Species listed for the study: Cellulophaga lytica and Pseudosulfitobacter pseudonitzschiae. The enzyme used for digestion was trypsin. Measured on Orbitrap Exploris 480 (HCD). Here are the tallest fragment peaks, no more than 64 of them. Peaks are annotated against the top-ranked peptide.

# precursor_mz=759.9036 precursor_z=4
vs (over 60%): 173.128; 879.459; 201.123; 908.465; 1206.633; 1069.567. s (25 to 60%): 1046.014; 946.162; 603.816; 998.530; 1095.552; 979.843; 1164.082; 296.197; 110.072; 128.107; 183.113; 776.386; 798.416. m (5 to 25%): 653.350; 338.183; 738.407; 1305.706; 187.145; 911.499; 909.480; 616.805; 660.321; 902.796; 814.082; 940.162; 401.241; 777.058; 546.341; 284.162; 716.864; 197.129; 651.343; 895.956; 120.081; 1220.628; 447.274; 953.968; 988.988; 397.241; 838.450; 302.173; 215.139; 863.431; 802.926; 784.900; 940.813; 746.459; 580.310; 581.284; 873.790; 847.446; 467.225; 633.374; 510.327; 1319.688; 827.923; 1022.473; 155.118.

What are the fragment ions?
338.183 y2 +YR | 467.225 y3 +E | 580.310 y4 +L | 651.343 y5 +A | 798.416 y6 +F | 911.499 y7 +L | 998.530 y8 +S | 1069.567 y9 +A | 1206.633 y10 +H | 603.816 y10++ | 1305.706 y11 +V | 653.350 y11++ | 738.407 y13++ +AV | 802.926 y14++ +E | 838.450 y15++ +A | 895.956 y16++ +D | 988.988 y18++ +AD | 1046.014 y19++ +N | 1095.552 y20++ +V | 1164.082 y21++ +H | 776.386 y21+++ | 1220.628 y22++ +L | 814.082 y22+++ | 879.459 y24+++ +PV | 908.465 y25+++ +S | 946.162 y26+++ +L | 979.843 y27+++ +T | 201.123 b2 +VT | 401.241 b4 +LS | 183.113 b2-H2O | 296.197 b3-H2O | 173.128 a2 | 187.145 int TL-CO | 197.129 int PV | 215.139 int TL | 284.162 int SPV | 302.173 int TLS | 447.274 int PVLH | 546.341 int PVLHV | 110.072 immonium H | 120.081 immonium F

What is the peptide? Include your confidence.
VTLSPVLHVNADDAEAVVHASLFALEYR (99%)

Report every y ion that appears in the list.
y2, y3, y4, y5, y6, y7, y8, y9, y10, y11, y13, y14, y15, y16, y18, y19, y20, y21, y22, y24, y25, y26 and y27.

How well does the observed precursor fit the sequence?
Compared with the calculated m/z (759.9002), the error amounts to +4.5 ppm.

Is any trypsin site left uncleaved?
Missed sites: 0.